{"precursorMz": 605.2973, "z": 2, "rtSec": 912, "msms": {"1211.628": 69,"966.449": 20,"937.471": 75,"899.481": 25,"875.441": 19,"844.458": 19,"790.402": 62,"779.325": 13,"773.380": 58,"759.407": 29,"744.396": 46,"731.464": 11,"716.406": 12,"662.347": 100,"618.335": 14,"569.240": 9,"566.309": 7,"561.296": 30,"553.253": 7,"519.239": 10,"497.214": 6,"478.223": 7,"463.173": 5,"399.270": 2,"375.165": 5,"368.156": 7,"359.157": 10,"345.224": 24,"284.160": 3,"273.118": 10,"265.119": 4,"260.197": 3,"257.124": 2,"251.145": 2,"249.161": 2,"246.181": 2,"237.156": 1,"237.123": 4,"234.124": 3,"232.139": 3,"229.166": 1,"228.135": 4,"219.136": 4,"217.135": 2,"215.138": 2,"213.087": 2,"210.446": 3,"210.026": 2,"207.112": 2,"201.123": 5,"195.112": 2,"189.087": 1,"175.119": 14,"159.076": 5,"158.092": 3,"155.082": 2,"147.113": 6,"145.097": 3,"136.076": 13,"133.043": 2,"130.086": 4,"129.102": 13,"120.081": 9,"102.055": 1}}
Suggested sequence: TGNFQTTDLGR
Estimated probability: 99%
PTMs: none; Molecular formula: C50H80N16O19; Theoretical neutral mass: 1208.5786 Da; Precursor mass error: +1.2 ppm; Matched intensity: 46%; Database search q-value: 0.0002; Source protein: Uncharacterized protein (CHLRE_17g744147v5, A0A2K3CS00); Protein's organism: Chlamydomonas reinhardtii; Measured neutral mass: 1208.580 Da; Residues whose order the peaks leave open: T1-G2, T7-D8
Labelled peaks:
- immonium F, 120.081
- y(1)-NH3, 158.092
- b(2), 159.076
- y(1), 175.119
- y(2), 232.139
- b(3), 273.118
- y(3), 345.224
- y(5), 561.296
- y(6), 662.347
- y(7)-NH3, 773.380
- y(7), 790.402
- y(8), 937.471

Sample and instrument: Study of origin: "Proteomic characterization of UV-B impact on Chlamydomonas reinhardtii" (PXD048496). The analysed material came from Chlamydomonas reinhardtii. The sample: material: cells, membrane-enriched pellet; treatment: UV-B; time: 16 h; medium: High Salt Medium. Enzyme used for proteolysis: trypsin. The instrument used was Q Exactive HF.